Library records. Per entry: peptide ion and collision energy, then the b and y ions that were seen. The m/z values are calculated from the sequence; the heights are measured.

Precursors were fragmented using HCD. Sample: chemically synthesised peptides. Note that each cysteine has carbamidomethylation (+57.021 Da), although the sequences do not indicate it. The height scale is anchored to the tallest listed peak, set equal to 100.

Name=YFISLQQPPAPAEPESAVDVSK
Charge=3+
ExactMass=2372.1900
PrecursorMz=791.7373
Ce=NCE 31
ProductMz;Rel. Int. %;Ion
147.1128;25.6;y1+
234.1448;22.9;y2+
274.1579;0.9;y5++
311.1390;16.9;b2+
333.2133;10.9;y3+
424.2231;8.8;b3+
448.2402;25.7;y4+
466.2402;50.9;y9++
511.2551;10.6;b4+
530.7615;9.8;y10++
566.2800;4.6;y11++
614.8064;27.4;y12++
618.3457;1.8;y6+
624.3392;8.2;b5+
650.3250;4.6;y13++
705.3777;20.4;y7+
747.3777;36.1;y15++
752.3978;0.7;b6+
834.4203;5.7;y8+
880.4564;17.1;b7+
931.4731;100.0;y9+
975.4944;1.3;y19++
977.5091;6.1;b8+
1105.5706;1.2;y21++
1131.5529;8.8;y11+
1145.5990;3.7;b10+
1228.6056;12.7;y12+
1313.6888;1.6;b12+
1396.6954;5.7;y14+
1493.7482;3.0;y15+

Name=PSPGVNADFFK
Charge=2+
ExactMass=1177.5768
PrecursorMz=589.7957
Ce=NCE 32
ProductMz;Rel. Int. %;Ion
147.1128;32.3;y1+
185.0921;58.7;b2+
282.1448;1.2;b3+
294.1812;20.6;y2+
339.1663;3.7;b4+
371.1819;1.8;y6++
438.2347;7.1;b5+
441.2496;9.8;y3+
497.7533;100.0;y9++
541.2693;15.8;y10++
556.2766;7.0;y4+
627.3137;6.6;y5+
738.3417;3.6;b8+
741.3566;20.3;y6+
840.4250;13.4;y7+
885.4101;2.3;b9+
897.4465;32.8;y8+
994.4993;54.5;y9+
1081.5312;11.2;y10+

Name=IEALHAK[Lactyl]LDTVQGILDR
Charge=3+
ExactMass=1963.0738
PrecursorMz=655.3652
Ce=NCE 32
ProductMz;Rel. Int. %;Ion
175.1190;83.8;y1+
243.1339;23.2;b2+
287.1714;1.7;y5++
314.1711;15.1;b3+
403.2299;54.0;y3+
418.2372;12.7;b7++
427.2551;5.5;b4+
516.3140;14.2;y4+
564.3140;3.0;b5+
565.3142;22.4;y10++
573.3355;100.0;y5+
582.8166;42.7;b10++
632.3508;1.7;b11++
635.3511;57.1;b6+
701.3940;75.3;y6+
835.4672;19.3;b7+
861.4809;26.9;y15++
901.5101;21.5;y8+
1016.5371;6.9;y9+
1063.5782;5.6;b9+
1129.6212;3.9;y10+
1263.6943;4.8;b11+
1329.7373;3.9;y11+

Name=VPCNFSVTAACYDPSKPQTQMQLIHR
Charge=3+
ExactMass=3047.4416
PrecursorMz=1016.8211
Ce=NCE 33
ProductMz;Rel. Int. %;Ion
175.1190;35.7;y1+
197.1284;10.4;b2+
312.1779;19.4;y2+
538.3460;9.5;y4+
626.3350;22.1;y10++
782.4249;45.4;y13++
797.4451;10.6;y6+
1001.4853;12.9;y16++
1026.5513;14.6;y8+
1037.0039;13.1;y17++
1072.5225;10.4;y18++
1123.0463;22.3;y19++
1154.6099;11.6;y9+
1216.0964;20.8;y21++
1251.6626;100.0;y10+
1563.8424;34.8;y13+

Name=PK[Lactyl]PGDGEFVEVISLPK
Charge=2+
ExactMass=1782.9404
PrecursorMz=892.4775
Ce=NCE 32
ProductMz;Rel. Int. %;Ion
147.1128;6.5;y1+
244.1656;44.4;y2+
298.1761;100.0;b2+
357.2496;3.6;y3+
395.2289;1.6;b3+
444.2816;5.4;y4+
450.7085;1.0;b8++
452.2504;2.0;b4+
500.2427;4.4;b9++
516.3104;0.1;y9++
557.3657;3.7;y5+
564.7640;2.2;b10++
567.2773;5.2;b5+
609.3425;0.3;y11++
614.2982;3.3;b11++
624.2988;0.6;b6+
656.4341;4.6;y6+
670.8403;0.2;b12++
743.8930;13.5;y14++
753.3414;3.0;b7+
785.4767;3.7;y7+
843.9510;2.4;y15++
884.5452;3.5;y8+
900.4098;5.0;b8+
999.4782;3.8;b9+
1031.6135;2.3;y9+
1128.5208;5.4;b10+
1160.6561;0.8;y10+
1217.6776;5.5;y11+
1227.5892;3.7;b11+
1332.7046;0.8;y12+
1340.6732;1.3;b12+
1389.7261;1.5;y13+
1427.7053;0.4;b13+
1486.7788;37.4;y14+

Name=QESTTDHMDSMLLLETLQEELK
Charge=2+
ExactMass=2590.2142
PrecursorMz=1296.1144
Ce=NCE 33
ProductMz;Rel. Int. %;Ion
147.1128;100.0;y1+
258.1085;63.3;b2+
260.1969;76.2;y2+
518.2820;72.9;y4+
632.2344;40.6;b11++
646.3406;53.7;y5+
759.4247;56.3;y6+
860.4724;57.4;y7+
989.5150;68.1;y8+
1102.5990;89.0;y9+

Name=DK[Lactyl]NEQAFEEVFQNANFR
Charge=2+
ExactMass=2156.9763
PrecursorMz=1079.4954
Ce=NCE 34
ProductMz;Rel. Int. %;Ion
175.1190;62.2;y1+
316.1503;59.2;b2+
322.1874;13.6;y2+
430.1932;39.8;b3+
436.2303;20.1;y3+
507.2674;24.3;y4+
559.2358;31.6;b4+
621.3104;39.5;y5+
687.2944;6.1;b5+
749.3689;46.0;y6+
758.3315;14.8;b6+
896.4373;100.0;y7+
995.5057;48.8;y8+
1124.5483;58.3;y9+
1253.5909;70.3;y10+
1400.6593;93.2;y11+
1471.6964;77.5;y12+
1599.7550;19.9;y13+
1728.7976;10.7;y14+
1842.8406;7.6;y15+